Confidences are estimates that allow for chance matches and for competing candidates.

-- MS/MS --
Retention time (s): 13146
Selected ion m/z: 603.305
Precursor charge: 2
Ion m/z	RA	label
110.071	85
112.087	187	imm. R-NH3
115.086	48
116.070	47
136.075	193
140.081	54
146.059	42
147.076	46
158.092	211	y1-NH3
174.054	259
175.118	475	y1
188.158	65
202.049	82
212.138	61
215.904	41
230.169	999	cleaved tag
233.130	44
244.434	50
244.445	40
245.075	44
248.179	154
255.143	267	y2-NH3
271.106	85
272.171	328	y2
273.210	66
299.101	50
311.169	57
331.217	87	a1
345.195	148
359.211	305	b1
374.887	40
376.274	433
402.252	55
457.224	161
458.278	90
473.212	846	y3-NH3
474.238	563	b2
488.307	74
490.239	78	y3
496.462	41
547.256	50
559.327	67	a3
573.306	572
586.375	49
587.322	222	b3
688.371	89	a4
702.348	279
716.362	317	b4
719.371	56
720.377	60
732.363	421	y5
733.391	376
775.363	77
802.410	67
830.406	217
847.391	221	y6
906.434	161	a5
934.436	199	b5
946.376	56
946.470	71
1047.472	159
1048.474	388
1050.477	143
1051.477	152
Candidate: [TMT6plex]-EDLEW[Dioxidation]PR - 0.90
Molecular formula: C50[13C]4H81N12[15N]O18
Intensity explained: 53%
From protein: Dynein regulatory complex subunit 3 (DRC3, A8IVX2)
Protein's organism: Chlamydomonas reinhardtii
Order taken from the database: none

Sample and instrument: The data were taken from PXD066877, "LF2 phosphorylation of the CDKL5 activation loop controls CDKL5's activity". Origin (species): Chlamydomonas reinhardtii. The study asks how the kinase CDKL5 (LF5) is activated by LF2 and how its loss changes cilia in Chlamydomonas. Purified flagella from wild type and lf5 mutant cells, along with CDKL5 mutant and rescued strains, were compared by TMT-labelled proteomics and phosphoproteomics. Each run holds a TMT mix of several strains. The sample: method: TMT 6-plex, Q Exactive Plus. The digest was prepared with trypsin. MS/MS fragmentation: HCD.